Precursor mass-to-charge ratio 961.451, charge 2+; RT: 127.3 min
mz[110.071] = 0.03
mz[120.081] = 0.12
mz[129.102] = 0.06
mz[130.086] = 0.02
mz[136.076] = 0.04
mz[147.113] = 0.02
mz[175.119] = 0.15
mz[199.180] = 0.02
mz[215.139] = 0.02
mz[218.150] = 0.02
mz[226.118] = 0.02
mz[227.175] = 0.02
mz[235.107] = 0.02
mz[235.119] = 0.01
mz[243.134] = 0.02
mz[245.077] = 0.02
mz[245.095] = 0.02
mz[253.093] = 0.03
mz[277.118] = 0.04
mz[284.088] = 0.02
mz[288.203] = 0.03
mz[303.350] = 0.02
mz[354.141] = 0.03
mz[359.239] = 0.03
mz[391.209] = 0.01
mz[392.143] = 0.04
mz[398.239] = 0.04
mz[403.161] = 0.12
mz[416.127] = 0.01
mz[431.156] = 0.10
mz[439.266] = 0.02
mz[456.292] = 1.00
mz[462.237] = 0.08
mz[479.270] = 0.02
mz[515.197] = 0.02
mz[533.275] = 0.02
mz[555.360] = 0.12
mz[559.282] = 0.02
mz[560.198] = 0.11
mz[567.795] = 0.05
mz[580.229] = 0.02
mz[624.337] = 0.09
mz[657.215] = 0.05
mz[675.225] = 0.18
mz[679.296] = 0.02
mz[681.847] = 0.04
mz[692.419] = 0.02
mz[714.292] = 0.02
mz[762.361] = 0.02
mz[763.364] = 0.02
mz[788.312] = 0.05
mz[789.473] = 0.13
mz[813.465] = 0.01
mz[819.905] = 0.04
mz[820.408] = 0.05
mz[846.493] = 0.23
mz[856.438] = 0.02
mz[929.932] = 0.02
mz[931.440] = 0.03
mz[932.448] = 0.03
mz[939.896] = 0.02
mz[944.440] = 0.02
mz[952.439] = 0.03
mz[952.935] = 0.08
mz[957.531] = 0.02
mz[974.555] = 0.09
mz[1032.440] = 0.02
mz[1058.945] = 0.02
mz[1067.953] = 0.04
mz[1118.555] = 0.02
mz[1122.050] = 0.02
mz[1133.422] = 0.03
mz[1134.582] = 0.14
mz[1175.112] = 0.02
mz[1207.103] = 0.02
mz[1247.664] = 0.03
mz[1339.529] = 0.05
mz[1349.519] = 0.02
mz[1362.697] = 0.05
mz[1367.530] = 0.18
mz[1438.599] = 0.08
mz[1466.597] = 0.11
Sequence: [Gln->pyro-Glu]-QGDFEDLC[Carbamidomethyl]QGPHVPALR, 99%
Modifications: cyclisation to pyroglutamate on the N-terminus and carbamidomethylation on C8 | Chemical formula: C83H124N24O27S | Bonds covered: 14 of 16
Peak assignments: H immonium 110.071; F immonium 120.081; y1 175.119; PH internal 235.119; ED internal 245.077; FE internal 277.118; b3 284.088; y2 288.203; y3 359.239; GPHV internal 391.209; DFE internal 392.143; a4 403.161; b4 431.156; y4-NH3 439.266; y4 456.292; y9-NH3^2+ 479.270; y5 555.360; y10-NH3^2+ 559.282; b5 560.198; y10^2+ 567.795; y11^2+ 624.337; b6-H2O 657.215; b6 675.225; y12^2+ 681.847; y6 692.419; b7 788.312; y7 789.473; y14^2+ 819.905; y14^2+ 13C 820.408; y8 846.493; precursor-H2O^2+ 952.439; precursor-NH3^2+ 952.935; y9-NH3 957.531; y9 974.555; b10 1133.422; y10 1134.582; y11 1247.664; a12 1339.529; b12-H2O 1349.519; y12 1362.697; b12 1367.530; a13 1438.599; b13 1466.597

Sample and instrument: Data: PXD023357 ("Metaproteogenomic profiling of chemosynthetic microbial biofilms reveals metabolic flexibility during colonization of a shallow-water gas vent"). Recorded for this sample: organism: microbial mat metagenome (Epsilon- and Gammaproteobacteria); material: filamentous microbial biofilm; setting: shallow-water marine gas vent, about 3 m depth; extract: total protein, Laemmli buffer and urea, in-gel trypsin digest; method: label-free nanoLC-MS/MS, C18, Q Exactive HF, data-dependent acquisition. Protease used: trypsin.